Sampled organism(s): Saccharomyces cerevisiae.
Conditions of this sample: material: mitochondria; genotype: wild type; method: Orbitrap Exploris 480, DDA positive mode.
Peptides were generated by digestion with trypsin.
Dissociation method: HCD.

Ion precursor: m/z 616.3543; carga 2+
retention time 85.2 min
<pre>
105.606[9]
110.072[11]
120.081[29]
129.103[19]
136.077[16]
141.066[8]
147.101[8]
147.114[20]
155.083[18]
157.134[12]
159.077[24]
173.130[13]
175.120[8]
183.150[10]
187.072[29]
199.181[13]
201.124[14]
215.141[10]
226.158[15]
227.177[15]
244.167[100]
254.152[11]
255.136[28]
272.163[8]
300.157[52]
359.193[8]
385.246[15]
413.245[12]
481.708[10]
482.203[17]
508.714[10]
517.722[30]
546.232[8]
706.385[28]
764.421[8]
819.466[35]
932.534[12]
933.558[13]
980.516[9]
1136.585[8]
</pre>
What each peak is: 147.114 = y1 +K, 244.167 = y2 +P, 359.193 = y3 +D, 706.385 = y6 +TVF, 819.466 = y7 +I, 187.072 = b2 +N[+0.9840]A, 300.157 = b3 +L, 413.245 = b4 +L, 129.103 = y1-18, 226.158 = y2-18, 159.077 = a2, 272.163 = a3, 385.246 = a4, 173.130 = TV-28 internal, 199.181 = LL-28 internal, 201.124 = TV internal, 215.141 = IT internal, 227.177 = LL internal, 120.081 = imm. F
Suggested sequence: N[+0.9840]ALLITVFDPK
Estimated confidence: 0.98
Could also be: none
Calculated monoisotopic mass: 1230.6860 Da | Precursor mass error: +6.5 ppm | Share of listed intensity explained: 64% | Protein match: Ribosome-recycling factor, mitochondrial (RRF1, P38771) | Protein's organism: Saccharomyces cerevisiae | Neutral mass: 1230.694 Da